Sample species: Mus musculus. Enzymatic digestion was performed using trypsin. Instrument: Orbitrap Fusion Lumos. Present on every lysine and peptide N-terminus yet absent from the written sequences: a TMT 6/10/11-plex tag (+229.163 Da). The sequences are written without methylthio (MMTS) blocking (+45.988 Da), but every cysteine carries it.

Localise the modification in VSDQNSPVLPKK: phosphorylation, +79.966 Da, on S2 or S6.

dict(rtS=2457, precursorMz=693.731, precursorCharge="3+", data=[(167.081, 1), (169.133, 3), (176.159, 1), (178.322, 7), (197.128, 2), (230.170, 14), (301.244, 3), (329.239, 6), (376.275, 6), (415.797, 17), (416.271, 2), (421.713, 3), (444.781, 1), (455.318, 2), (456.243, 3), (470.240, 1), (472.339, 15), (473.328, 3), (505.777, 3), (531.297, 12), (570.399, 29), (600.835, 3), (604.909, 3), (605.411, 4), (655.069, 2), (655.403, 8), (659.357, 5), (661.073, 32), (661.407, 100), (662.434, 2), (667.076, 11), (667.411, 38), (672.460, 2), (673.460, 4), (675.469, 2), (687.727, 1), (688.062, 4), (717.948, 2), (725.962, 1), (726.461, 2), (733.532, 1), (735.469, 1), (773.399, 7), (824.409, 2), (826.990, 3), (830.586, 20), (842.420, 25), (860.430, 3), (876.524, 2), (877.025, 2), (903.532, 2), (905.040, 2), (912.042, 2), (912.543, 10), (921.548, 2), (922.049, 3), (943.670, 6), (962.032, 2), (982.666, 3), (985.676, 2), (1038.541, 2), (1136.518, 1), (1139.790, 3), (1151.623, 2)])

It sits on S6: VSDQNS(ph)PVLPKK. The site that agrees with b3 at 531.297, b4 at 659.357 and b5 at 773.399 is S6 and not S2.

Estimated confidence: confident
Interpreted peaks: 376.275 (y1), 733.532 (y2), 830.586 (y3), 415.797 (y3^2), 943.670 (y4), 472.339 (y4^2), 1139.790 (y6), 570.399 (y6^2), 329.239 (b1), 416.271 (b2), 531.297 (b3), 659.357 (b4), 773.399 (b5), 1136.518 (b8), 604.909 (y7-98^2), 725.962 (y9-98^2), 826.990 (y11-98^2), 842.420 (b6-98), 1038.541 (b8-98), 1151.623 (b9-98), 301.244 (a1), 661.073 (precursor-98^3), 687.727 (precursor-18^3), 688.062 (precursor-17^3), 169.133 (int(PV-28)), 197.128 (int(PV)), 455.318 (int(PK)), 230.170 (intact tag), 605.411 (y7-98^2 13C), 726.461 (y9-98^2 13C)